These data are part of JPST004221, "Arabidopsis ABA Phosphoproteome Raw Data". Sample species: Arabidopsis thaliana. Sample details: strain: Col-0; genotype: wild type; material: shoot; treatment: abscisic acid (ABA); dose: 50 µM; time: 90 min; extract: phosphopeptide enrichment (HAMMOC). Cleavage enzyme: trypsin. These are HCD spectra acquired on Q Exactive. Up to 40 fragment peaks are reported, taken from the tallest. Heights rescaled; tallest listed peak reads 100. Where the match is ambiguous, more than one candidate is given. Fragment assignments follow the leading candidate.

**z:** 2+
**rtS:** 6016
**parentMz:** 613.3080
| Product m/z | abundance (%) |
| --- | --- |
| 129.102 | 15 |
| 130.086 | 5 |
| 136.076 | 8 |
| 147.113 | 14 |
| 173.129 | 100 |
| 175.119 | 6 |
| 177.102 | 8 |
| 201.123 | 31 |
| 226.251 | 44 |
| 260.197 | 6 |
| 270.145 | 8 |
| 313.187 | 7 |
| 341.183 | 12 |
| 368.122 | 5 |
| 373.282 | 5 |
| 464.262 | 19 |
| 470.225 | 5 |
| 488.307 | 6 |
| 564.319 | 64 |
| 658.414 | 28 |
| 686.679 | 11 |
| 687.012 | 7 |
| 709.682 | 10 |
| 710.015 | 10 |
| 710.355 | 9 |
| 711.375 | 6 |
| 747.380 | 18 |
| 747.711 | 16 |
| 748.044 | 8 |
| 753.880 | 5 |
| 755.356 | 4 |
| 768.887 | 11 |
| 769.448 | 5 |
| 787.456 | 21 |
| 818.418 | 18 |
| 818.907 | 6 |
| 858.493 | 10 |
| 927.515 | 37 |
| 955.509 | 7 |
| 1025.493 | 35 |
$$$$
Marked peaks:
129.102 y1-H2O+
130.086 y1-NH3+
147.113 y1+
173.129 a2+
201.123 b2+
260.197 y2+
270.145 b3-H3PO4+
341.183 b4-H3PO4+
368.122 b3+
373.282 y3+
464.262 y9-H3PO4++
470.225 b5-H3PO4+
488.307 y4+
564.319 precursor-H3PO4++
658.414 y6+
755.356 b8-H3PO4+
769.448 y7-H2O+
787.456 y7+
858.493 y8+
927.515 y9-H3PO4+
1025.493 y9+
Match: SIS[Phospho]AEGLDLLK
Confidence in the match: very strong, 99%
Competing matches: none close
Elemental formula: C50H89N12O21P
Error: +0.9 ppm
Intensity explained: 67%
Neutral mass: 1224.601 Da
Order not fixed by the main ion series: S1-I2, G6-L7